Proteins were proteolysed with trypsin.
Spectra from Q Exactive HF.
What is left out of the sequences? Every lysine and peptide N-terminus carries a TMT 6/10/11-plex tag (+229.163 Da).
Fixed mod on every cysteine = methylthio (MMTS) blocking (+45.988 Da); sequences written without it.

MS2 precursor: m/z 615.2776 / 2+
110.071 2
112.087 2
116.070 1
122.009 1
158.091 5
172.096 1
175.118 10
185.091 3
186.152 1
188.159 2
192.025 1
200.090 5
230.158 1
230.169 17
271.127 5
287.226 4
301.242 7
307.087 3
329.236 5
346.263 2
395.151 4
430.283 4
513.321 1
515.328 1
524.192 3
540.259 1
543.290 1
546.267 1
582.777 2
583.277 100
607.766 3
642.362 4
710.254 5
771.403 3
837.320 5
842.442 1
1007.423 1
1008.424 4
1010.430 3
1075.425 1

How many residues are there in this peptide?
Number of residues: 8.

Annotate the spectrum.
y1 at 175.118 | y3 at 395.151 | y4 at 524.192 | b1 at 329.236 | b2 at 430.283 | y1-17 at 158.091 | y2-17 at 307.087 | y7-64 at 837.320 | b3-64 at 513.321 | b4-64 at 642.362 | b5-64 at 771.403 | b6-64 at 842.442 | a1 at 301.242 | prec-64^2 at 583.277 | immonium R-17 at 112.087 | cleaved tag at 230.169

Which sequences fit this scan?
VTM(ox)EEACR (0.99)

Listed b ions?
b1 and b2.